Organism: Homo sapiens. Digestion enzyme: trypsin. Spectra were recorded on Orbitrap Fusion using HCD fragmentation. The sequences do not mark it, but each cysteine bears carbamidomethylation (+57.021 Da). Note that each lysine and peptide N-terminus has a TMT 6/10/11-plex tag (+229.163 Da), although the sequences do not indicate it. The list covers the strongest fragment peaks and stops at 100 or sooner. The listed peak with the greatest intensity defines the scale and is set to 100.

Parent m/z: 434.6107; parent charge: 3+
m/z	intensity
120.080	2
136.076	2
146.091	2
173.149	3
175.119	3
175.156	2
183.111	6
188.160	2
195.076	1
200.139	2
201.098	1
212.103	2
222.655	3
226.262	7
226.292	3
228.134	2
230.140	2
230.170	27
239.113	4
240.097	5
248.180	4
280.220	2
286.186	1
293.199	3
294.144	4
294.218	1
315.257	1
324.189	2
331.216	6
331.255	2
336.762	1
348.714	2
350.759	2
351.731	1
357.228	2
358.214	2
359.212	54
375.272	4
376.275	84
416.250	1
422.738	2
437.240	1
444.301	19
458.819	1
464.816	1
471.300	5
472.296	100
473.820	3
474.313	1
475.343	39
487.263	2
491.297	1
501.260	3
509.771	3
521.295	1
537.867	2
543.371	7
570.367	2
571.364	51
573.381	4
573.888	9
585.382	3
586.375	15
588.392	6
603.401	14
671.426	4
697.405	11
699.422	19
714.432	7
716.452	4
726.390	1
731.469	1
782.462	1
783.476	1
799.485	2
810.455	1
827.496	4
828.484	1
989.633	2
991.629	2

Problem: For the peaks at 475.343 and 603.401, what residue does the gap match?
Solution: The interval measures 128.058 and matches glutamine (Q), residue mass 128.059.

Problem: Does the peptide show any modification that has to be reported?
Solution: No, nothing to report.

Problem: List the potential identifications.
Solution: EIVQQVK (confident, 99%)

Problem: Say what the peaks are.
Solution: [(472.296, "b2"), (376.275, "y1"), (359.212, "b1"), (571.364, "b3"), (475.343, "y2"), (230.170, "tag ion"), (444.301, "a2"), (699.422, "b4"), (586.375, "y3-NH3"), (603.401, "y3"), (543.371, "a3"), (714.432, "y4-NH3"), (331.216, "a1"), (671.426, "a4"), (228.134, "internal-VQ"), (200.139, "internal-VQ-CO"), (810.455, "b5-NH3")]

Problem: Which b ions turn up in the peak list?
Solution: b1, b2, b3 and b4.